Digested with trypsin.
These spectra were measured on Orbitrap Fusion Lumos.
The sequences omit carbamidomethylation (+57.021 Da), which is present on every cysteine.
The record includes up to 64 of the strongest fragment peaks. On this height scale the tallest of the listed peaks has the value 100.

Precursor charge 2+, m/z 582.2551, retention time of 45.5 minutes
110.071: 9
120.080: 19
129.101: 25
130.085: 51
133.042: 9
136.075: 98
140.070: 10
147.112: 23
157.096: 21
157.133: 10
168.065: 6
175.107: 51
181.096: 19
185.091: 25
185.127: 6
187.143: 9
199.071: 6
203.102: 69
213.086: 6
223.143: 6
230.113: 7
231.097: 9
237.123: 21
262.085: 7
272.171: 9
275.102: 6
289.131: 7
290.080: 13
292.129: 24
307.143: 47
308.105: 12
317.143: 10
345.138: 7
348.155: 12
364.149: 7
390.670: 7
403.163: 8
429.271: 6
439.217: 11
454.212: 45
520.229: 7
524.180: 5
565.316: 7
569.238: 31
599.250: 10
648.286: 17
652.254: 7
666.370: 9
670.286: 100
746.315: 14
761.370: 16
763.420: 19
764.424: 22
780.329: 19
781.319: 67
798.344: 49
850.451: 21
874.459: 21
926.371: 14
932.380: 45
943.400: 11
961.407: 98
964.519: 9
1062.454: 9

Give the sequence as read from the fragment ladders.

Neutral mass 1162.496 Da (precursor m/z 582.2551, 2+).

Take water plus a proton (19.018) as the start and read the y series from the C-terminus:
y1 147.112: +128.094 = K
y2 307.143: +160.031 = C(+57.02)
y3 454.212: +147.069 = F
y4 569.238: +115.026 = D
y5 670.286: +101.048 = T
y6 798.344: +128.058 = Q
y7 961.407: +163.063 = Y
y8 1062.454: +101.047 = T
Final y -> MH+: 101.05 = T

Sequence matched: TTYQTDFCK (theoretical mass 1162.496 Da).

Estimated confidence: almost certain
Marked peaks:
| m/z | ion |
|---|---|
| 120.080 | imm F |
| 129.101 | y1-H2O |
| 130.085 | y1-NH3 |
| 133.042 | imm C(cam) |
| 136.075 | imm Y |
| 147.112 | y1 |
| 175.107 | a2 |
| 185.091 | b2-H2O |
| 203.102 | b2 |
| 230.113 | internal-QT |
| 289.131 | y2-H2O |
| 292.129 | internal-YQ |
| 307.143 | y2 |
| 308.105 | internal-FC |
| 345.138 | internal-QTD |
| 348.155 | b3-H2O |
| 364.149 | internal-TDF |
| 390.670 | y6-H2O^2 |
| 454.212 | y3 |
| 524.180 | internal-TDFC |
| 569.238 | y4 |
| 670.286 | y5 |
| 780.329 | y6-H2O |
| 781.319 | y6-NH3 |
| 798.344 | y6 |
| 943.400 | y7-H2O |
| 961.407 | y7 |
| 1062.454 | y8 |